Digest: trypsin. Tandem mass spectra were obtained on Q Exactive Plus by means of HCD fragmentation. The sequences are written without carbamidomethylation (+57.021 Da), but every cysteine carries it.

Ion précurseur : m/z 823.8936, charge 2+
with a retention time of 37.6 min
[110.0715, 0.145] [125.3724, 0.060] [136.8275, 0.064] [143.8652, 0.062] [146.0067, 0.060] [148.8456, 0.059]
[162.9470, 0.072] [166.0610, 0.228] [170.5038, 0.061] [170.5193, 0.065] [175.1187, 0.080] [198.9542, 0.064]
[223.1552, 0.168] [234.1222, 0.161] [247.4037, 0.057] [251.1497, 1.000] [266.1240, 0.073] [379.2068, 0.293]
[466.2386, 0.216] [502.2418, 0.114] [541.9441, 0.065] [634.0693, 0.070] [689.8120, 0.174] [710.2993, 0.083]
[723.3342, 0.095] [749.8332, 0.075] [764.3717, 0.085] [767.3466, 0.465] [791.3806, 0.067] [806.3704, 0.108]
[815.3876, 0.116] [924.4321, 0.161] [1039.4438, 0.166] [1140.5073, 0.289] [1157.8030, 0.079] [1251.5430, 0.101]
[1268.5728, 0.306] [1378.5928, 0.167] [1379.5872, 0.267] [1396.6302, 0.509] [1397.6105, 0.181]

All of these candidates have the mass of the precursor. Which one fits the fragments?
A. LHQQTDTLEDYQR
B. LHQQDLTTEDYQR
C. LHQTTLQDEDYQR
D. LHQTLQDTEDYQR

The answer is A, LHQQTDTLEDYQR. b and y ions matched to peaks: 11 for A, 9 for B, 8 for C and 8 for D.

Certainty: confident, 99%
Identified fragments:
110.0715 immonium H
175.1187 y1
223.1552 a2
251.1497 b2
266.1240 HQ internal
379.2068 b3
466.2386 y3
689.8120 y11-H2O^2
710.2993 y5
723.3342 b6
767.3466 y12^2
806.3704 b7-H2O
815.3876 prec-NH3^2
924.4321 y7
1140.5073 y9
1251.5430 y10-NH3
1268.5728 y10
1379.5872 y11-NH3
1396.6302 y11